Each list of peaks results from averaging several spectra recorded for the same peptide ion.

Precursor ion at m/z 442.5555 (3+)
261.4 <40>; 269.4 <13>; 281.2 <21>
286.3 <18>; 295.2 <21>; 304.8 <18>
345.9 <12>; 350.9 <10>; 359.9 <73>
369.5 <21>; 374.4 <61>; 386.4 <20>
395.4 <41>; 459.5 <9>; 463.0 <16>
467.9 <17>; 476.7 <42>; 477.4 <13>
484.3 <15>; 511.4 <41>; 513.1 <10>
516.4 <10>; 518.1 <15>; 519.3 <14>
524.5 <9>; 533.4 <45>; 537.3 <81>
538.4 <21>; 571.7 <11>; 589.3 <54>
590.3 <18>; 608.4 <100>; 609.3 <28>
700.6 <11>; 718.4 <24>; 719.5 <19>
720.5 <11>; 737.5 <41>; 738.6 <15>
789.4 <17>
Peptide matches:
1. MRETAEAYLGGK, secure
Chemical formula: C56H92N16O19S
Calculated mass: 1324.6445 Da
Explained intensity: 76%
From protein: Probable heat shock protein ssa2 (ssa2, O59855)
Taxon: Schizosaccharomyces pombe
Order taken from the database: M1-A5, G10-K12
Annotated peaks: 261.4 y3 | 269.4 y5++ | 295.2 b5++ | 304.8 y6++ | 350.9 b6-H2O++ | 359.9 b6++ | 369.5 y7++ | 374.4 y4 | 386.4 b7-H2O++ | 395.4 b7++ | 467.9 b8-H2O++ | 476.7 b8++ | 524.5 b9-H2O++ | 533.4 b9++ | 537.3 y5 | 538.4 y5 iso1 | 589.3 b5 | 608.4 y6 | 609.3 y6 iso1 | 718.4 b6 | 737.5 y7 | 738.6 y7 iso1 | 789.4 b7

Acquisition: The sample originates from Schizosaccharomyces pombe. Fragmentation | CID. The fragment scans are low resolution (about ±0.5 m/z).